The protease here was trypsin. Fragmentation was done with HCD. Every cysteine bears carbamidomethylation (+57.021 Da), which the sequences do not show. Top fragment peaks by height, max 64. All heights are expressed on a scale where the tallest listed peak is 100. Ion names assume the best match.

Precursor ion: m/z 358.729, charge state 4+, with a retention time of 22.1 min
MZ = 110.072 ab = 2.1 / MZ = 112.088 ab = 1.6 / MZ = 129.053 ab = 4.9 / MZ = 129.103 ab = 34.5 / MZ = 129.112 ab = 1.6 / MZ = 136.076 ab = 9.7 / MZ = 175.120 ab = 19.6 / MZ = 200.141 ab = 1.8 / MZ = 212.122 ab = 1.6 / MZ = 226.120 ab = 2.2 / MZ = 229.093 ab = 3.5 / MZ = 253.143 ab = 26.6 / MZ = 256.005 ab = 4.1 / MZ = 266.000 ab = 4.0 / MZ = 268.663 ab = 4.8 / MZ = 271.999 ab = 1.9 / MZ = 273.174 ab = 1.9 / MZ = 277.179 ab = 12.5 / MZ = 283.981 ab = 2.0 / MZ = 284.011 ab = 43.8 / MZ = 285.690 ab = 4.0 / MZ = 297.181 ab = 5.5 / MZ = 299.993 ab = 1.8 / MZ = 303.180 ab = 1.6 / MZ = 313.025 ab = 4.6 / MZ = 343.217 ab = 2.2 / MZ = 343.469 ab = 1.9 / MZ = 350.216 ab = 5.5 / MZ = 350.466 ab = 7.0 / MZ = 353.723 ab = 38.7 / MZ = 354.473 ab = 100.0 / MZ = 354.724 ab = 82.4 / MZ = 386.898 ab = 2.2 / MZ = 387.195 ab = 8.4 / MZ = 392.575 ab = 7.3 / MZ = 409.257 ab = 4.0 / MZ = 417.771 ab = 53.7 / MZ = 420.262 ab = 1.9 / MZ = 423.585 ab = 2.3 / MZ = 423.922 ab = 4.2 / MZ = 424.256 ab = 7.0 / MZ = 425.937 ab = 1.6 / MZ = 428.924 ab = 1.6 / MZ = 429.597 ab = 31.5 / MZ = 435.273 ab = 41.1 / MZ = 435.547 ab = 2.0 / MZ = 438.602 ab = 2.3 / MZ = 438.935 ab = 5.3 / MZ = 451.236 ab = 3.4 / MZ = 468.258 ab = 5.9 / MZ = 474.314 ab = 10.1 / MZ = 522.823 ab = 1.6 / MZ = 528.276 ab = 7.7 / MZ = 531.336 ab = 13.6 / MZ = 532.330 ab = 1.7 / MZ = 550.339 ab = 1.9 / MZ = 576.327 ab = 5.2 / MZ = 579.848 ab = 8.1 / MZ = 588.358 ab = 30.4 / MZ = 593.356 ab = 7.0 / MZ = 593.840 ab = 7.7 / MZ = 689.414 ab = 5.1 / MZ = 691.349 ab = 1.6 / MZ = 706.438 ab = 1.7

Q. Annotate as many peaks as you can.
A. immonium R-NH3 (112.088), b2++ (129.103), immonium Y (136.076), y1+ (175.120), internal NN (229.093), y4++ (297.181), y5++ (353.723), prec-NH3++++ (354.473), prec-NH3++++ isotope (354.724), y9+++ (392.575), y6-NH3++ (409.257), y6++ (417.771), y10+++ (435.273), b4-NH3+ (468.258), y7++ (474.314), y8-NH3++ (522.823), y8++ (531.336), internal LYVR (532.330), y4-NH3+ (576.327), y9-NH3++ (579.848), y9++ (588.358), y4+ (593.356), y5-NH3+ (689.414), y5+ (706.438)

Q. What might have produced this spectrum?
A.
#1 KKNNIKLYVRR [99%]

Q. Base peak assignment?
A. For m/z 354.473, the assignment is prec-NH3++++: the whole peptide after loss of ammonia.

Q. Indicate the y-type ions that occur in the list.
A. y1, y4, y5, y6, y7, y8, y9 and y10.

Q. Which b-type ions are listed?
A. b2.